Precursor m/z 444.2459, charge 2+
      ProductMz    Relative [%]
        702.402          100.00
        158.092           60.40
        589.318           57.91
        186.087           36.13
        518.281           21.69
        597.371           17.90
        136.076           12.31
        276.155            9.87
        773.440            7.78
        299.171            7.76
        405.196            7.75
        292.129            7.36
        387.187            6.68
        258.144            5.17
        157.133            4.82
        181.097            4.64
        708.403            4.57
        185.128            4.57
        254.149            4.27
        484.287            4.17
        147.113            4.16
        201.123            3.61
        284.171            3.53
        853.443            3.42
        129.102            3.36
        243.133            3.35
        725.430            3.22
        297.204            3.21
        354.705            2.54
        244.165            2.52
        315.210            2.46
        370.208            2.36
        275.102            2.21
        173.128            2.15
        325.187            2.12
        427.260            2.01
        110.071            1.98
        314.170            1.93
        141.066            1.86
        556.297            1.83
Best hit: (+57.02)-GALALEEK
Probability: 85%
Modified residues: carbamidomethylation on the N-terminus; Molecular formula: C38H66N10O14; Precursor mass error: +1.4 ppm; Matched intensity: 79%; Cleavages seen: 7 of 7; Protein match: Myosin-9 (Myh9, Q8VDD5); Protein positions: 1717-1724; Neutral mass: 886.477 Da; Residues whose order the peaks leave open: none
Ions assigned: 129.102 is y1-H2O+; 147.113 is y1+; 157.133 is AL-CO internal; 158.092 is a2+; 185.128 is AL internal; 186.087 is b2+; 243.133 is LE internal; 258.144 is y2-H2O+; 276.155 is y2+; 299.171 is b3+; 314.170 is ALE internal; 370.208 is b4+; 387.187 is y3-H2O+; 405.196 is y3+; 518.281 is y4+; 589.318 is y5+; 702.402 is y6+; 773.440 is y7+

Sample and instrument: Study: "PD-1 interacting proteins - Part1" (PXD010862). Organism: Mus musculus. Sample conditions: material: CD4+ effector T cells; extract: Strep-Tactin affinity purification of PD-1 complexes. Digestion of the proteins employed trypsin. For these measurements the instrument was Orbitrap Fusion Lumos. Note that fragments of known charge are reported as if singly charged.